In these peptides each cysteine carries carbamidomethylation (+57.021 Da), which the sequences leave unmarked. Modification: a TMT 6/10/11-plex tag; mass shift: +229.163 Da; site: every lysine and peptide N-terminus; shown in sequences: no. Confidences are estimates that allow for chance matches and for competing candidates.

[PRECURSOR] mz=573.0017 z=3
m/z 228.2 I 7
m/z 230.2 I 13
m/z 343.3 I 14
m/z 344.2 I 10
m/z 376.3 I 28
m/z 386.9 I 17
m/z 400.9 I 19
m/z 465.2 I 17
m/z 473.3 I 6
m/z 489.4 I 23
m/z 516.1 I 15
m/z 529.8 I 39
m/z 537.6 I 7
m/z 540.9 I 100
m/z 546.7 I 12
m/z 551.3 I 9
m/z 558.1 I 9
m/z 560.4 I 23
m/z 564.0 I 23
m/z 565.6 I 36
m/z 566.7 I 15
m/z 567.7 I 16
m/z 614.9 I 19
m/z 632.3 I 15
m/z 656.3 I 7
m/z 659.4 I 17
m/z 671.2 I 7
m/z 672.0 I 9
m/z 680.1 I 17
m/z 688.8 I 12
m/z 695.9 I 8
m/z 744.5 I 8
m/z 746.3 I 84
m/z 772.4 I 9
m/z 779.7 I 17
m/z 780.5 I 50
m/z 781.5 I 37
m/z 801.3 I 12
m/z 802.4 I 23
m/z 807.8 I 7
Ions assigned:
- 376.3: y1
- 489.4: y2
- 560.4: y3
- 659.4: y4
- 680.1: y10++
- 400.9: b5++
- 465.2: b6++
- 529.8: b7++
- 614.9: b9++
Likeliest peptide: EGRVEEEVALK
Estimated confidence: confident, 99%
Modified residues: only the fixed ones
Explained intensity: 25%
Species: Mus musculus

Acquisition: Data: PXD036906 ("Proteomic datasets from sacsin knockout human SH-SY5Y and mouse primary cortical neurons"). Taxonomy: Mus musculus. The protease used was trypsin. How were the ions fragmented? By CID. MS2 resolution: low (0.5 m/z tolerance).